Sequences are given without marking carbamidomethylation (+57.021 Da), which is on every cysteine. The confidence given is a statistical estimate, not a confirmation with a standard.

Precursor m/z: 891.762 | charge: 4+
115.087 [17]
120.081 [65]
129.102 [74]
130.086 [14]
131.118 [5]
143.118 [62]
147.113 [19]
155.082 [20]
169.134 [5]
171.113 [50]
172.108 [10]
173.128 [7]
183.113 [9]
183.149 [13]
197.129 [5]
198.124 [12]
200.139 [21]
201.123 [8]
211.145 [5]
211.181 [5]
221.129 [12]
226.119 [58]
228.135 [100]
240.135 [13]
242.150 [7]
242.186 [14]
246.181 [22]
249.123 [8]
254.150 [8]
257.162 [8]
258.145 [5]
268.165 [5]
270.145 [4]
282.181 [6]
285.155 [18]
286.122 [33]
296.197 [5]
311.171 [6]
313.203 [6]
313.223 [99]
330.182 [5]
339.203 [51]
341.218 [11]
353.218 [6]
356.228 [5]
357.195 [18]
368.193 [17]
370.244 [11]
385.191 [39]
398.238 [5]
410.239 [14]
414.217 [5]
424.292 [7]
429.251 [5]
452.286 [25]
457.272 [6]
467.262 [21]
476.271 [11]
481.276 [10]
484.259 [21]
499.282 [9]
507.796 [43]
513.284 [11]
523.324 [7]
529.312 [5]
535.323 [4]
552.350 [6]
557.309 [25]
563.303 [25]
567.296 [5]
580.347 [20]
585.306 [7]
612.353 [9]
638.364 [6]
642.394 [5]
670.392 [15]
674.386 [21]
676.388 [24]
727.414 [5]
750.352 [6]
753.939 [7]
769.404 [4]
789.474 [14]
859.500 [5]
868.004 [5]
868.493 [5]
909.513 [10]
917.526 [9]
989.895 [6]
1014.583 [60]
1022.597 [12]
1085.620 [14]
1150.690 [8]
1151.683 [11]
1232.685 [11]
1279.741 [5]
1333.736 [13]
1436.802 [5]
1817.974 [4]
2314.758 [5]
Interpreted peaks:
ion	m/z
Imm-F	120.08
y1-H2O	129.10
y1-NH3	130.09
a2	143.12
y1	147.11
internal-PG	155.08
internal-VP-CO	169.13
b2	171.11
internal-TV-CO	173.13
internal-TV-H2O	183.11
internal-VP	197.13
internal-PQ-CO	198.12
a3	200.14
internal-TV	201.12
internal-TF-CO	221.13
internal-PQ	226.12
b3	228.14
internal-GTV-H2O	240.14
internal-QI	242.15
internal-LK	242.19
y2	246.18
internal-TF	249.12
internal-PVG	254.15
internal-GTV	258.15
internal-GGIG	285.16
internal-PGM	286.12
internal-VPV	296.20
a4	313.22
y6-NH3²⁺	330.18
internal-PQI	339.20
b4	341.22
internal-VPVG	353.22
a5	370.24
internal-PGMV	385.19
b5	398.24
internal-APQI	410.24
internal-KPGM	414.22
internal-PQIL	452.29
y4	476.27
b6-H2O	481.28
internal-PGMVV	484.26
y9²⁺	507.80
y5	563.30
b7-H2O	580.35
internal-PGMVVT	585.31
internal-PVGRVE	638.36
y6	676.39
b16²⁺	753.94
y7	789.47
y8	917.53
y9	1014.58
y10	1085.62
y11	1232.69
y12	1333.74
Best candidate: IGGIGTVPVGRVETGILKPGMVVTFAPQILSTEVK
Reliability: almost certain
Monoisotopic mass: 3563.0161 Da; Share of listed intensity explained: 76%; Order taken from the database: I1-G2, T6-I16, L17-V23, T32-E33

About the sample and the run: Sample species: Macrostomum lignano. Experimental condition: strain: DV1. The proteins were cleaved with trypsin. Peptides were fragmented with HCD and the spectra were recorded on Q Exactive.